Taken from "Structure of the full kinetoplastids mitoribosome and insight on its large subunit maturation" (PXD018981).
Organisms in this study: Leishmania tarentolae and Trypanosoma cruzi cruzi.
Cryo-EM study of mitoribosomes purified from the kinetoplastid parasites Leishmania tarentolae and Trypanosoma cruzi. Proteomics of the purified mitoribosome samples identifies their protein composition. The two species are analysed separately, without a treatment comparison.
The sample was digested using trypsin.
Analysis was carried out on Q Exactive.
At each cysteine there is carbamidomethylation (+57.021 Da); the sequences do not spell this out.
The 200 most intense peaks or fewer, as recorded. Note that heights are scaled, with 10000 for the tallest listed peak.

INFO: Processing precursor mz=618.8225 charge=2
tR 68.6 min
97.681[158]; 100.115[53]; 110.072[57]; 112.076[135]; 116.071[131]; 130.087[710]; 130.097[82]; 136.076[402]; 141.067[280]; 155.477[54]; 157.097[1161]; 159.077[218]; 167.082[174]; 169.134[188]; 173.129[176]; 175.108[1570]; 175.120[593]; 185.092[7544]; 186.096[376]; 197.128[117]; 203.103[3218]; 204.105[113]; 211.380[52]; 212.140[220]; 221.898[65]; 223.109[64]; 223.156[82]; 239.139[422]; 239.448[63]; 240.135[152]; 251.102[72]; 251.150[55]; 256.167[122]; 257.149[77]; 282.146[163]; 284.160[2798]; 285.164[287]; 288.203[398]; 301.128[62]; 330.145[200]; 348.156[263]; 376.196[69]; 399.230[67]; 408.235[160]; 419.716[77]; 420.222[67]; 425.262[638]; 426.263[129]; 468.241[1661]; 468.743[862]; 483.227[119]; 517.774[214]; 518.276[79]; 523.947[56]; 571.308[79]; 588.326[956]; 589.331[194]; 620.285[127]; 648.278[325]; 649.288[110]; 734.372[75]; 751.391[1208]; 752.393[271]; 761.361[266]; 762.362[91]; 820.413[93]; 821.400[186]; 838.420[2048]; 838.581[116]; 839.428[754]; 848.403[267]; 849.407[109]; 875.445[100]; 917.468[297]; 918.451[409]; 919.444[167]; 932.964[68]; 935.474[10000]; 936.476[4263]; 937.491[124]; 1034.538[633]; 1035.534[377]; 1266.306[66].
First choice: TTVPSYYHIR
Posterior probability: 99%
Close rivals: none
Error: +0.5 ppm
Bond coverage: 8 of 9
Organism: Leishmania tarentolae
Labelled peaks: 175.120 [y1] | 288.203 [y2] | 425.262 [y3] | 588.326 [y4] | 751.391 [y5] | 376.196 [y5^2+] | 838.420 [y6] | 419.716 [y6^2+] | 935.474 [y7] | 468.241 [y7^2+] | 1034.538 [y8] | 517.774 [y8^2+] | 203.103 [b2] | 408.235 [y3-NH3] | 820.413 [y6-H2O] | 821.400 [y6-NH3] | 917.468 [y7-H2O] | 918.451 [y7-NH3] | 185.092 [b2-H2O] | 284.160 [b3-H2O] | 175.108 [a2] | 169.134 [internal-VP-CO] | 197.128 [internal-VP] | 223.109 [internal-SY-CO] | 223.156 [internal-HI-CO] | 251.102 [internal-SY] | 251.150 [internal-HI] | 301.128 [internal-YH] | 330.145 [internal-PSY-H2O] | 348.156 [internal-PSY] | 648.278 [internal-PSYYH] | 761.361 [internal-PSYYHI] | 110.072 [Imm-H] | 136.076 [Imm-Y] | 186.096 [b2-H2O 13C] | 204.105 [b2 13C] | 285.164 [b3-H2O 13C] | 420.222 [y6^2+ 13C] | 426.263 [y3 13C] | 468.743 [y7^2+ 13C] | 518.276 [y8^2+ 13C] | 589.331 [y4 13C] | 752.393 [y5 13C] | 762.362 [internal-PSYYHI 13C] | 839.428 [y6 13C] | 936.476 [y7 13C] | 1035.534 [y8 13C]